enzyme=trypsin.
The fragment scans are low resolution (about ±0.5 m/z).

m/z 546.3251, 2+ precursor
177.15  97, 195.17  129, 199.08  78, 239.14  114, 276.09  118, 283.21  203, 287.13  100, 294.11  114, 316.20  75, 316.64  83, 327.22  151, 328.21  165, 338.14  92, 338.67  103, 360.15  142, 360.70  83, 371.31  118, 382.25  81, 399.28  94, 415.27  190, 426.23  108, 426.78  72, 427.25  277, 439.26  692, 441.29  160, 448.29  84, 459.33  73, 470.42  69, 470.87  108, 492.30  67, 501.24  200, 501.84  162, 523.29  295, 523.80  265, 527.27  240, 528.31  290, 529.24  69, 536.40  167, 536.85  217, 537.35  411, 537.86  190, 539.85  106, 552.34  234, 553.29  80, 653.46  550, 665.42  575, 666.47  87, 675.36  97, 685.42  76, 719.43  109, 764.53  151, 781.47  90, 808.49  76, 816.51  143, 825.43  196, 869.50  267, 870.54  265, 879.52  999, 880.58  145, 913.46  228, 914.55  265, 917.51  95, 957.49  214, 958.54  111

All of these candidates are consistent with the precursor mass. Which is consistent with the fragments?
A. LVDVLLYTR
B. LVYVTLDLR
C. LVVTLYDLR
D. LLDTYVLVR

LVDVLLYTR, candidate A. Ion types: b and y; matched: 13 for A, 2 for B, 3 for C and 1 for D.

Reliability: confident
Annotated peaks: b2-H2O at 195.17, y2 at 276.09, b3 at 328.21, b4 at 427.25, y3 at 439.26, precursor-H2O^2 at 537.35, y4 at 552.34, y4 M+1 at 553.29, b6 at 653.46, y5 at 665.42, y5 M+1 at 666.47, y6 at 764.53, b7 at 816.51, y7 at 879.52, y7 M+1 at 880.58, b8 at 917.51